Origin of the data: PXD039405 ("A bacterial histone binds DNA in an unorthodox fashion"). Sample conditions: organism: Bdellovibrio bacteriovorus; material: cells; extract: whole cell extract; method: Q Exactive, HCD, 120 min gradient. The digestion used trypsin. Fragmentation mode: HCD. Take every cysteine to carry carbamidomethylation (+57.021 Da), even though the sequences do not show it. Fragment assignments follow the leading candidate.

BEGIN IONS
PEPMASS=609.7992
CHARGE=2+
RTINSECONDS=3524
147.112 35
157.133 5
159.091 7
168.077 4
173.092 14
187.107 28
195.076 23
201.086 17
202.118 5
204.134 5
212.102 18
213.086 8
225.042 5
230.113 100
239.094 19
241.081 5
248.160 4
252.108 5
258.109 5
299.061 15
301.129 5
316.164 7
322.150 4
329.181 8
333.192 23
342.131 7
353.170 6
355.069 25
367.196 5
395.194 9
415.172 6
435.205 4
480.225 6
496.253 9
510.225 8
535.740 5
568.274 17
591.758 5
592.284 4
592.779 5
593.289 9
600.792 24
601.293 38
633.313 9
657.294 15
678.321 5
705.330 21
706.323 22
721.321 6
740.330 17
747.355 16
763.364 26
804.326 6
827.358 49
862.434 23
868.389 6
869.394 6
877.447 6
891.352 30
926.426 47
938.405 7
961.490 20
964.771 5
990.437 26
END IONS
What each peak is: y1 +K 147.112, y2 +W 333.192, y3 +Y 496.253, y4 +H 633.313, y5 +N 747.355, y7 +TL 961.490, b2 +QE 258.109, y2-NH3 316.164, b2-NH3 241.081, b3-NH3 342.131, b5-H2O 568.274, b6-H2O 705.330, b6-H2O(2+) 353.170, b7-H2O 868.389, a2 230.113, prec-H2O(2+) 600.792, internal NH 252.108, internal HY 301.129, internal NHY 415.172, immonium W 159.091, b7-H2O M+1 869.394
Candidate sequences:
* QETLNHYWK: near certain
Modified residues: none
Formula: C56H79N15O16
Mass error: +0.8 ppm
Intensity explained: 36%
Bond coverage: 6 of 8
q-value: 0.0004
From protein: N-succinylglutamate 5-semialdehyde dehydrogenase (B9G79_17635, A0A1Z3NCT5)
Residues: 244-252
Neutral mass: 1217.584 Da
Order not shown by the fragments: Q1-E2, T3-L4
Probable co-eluting peptide: TQVSM[Oxidation]FDM[Oxidation]TK (2+, m/z 610.27): y2 248.160, b3 329.181, y3 395.194, y4 510.225, y5 657.294, y6 804.326, y7 891.352